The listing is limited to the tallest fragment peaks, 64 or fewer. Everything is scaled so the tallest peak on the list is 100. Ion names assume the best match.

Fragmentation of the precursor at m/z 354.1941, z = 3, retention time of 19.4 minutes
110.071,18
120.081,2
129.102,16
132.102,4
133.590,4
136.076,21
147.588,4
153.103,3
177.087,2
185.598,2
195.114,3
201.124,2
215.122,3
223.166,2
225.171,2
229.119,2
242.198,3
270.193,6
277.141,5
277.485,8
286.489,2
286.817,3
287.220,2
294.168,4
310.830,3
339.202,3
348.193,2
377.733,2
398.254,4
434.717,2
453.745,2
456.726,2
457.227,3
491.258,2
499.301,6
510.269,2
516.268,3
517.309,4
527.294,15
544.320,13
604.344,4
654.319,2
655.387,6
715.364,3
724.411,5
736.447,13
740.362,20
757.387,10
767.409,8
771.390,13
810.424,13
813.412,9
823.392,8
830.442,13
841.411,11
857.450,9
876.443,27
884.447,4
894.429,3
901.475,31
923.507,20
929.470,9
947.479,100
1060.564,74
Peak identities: {"p": 1060.564, "a8": 901.475, "immonium Y": 136.076, "y8": 923.507, "b6-NH3": 740.362, "immonium H": 110.071, "b7-NH3": 841.411, "b6": 757.387, "b8": 929.470, "y7": 767.409, "y5-H2O": 499.301, "b2-NH3": 277.141, "y6": 604.344, "y5": 517.309, "b2^2": 147.588, "y1": 132.102, "b2": 294.168, "b3": 457.227, "b8-NH3^2": 456.726, "p-H2O^3": 348.193, "b3^2": 229.119, "y8-NH3^2": 453.745}
Sequences that fit:
- HRYSGRTAL (confidence 0.99)
Molecular formula: C45H73N17O13
Precursor error: +2.9 ppm
Share of listed intensity explained: 44%
Taxon: Homo sapiens
Order not fixed by the main ion series: G5-R6, T7-A8

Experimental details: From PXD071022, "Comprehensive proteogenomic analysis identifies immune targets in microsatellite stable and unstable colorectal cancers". organism=Homo sapiens. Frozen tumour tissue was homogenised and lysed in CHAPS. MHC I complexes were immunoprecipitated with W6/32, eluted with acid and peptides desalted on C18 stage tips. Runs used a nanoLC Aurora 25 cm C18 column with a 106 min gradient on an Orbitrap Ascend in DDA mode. The sample: material: primary tumor tissue (colon); clinical group: colorectal adenocarcinoma; extract: HLA class I peptides (W6/32 immunoprecipitation). No enzymatic digestion preceded the measurement of these peptides. Analysis was carried out on Orbitrap Ascend.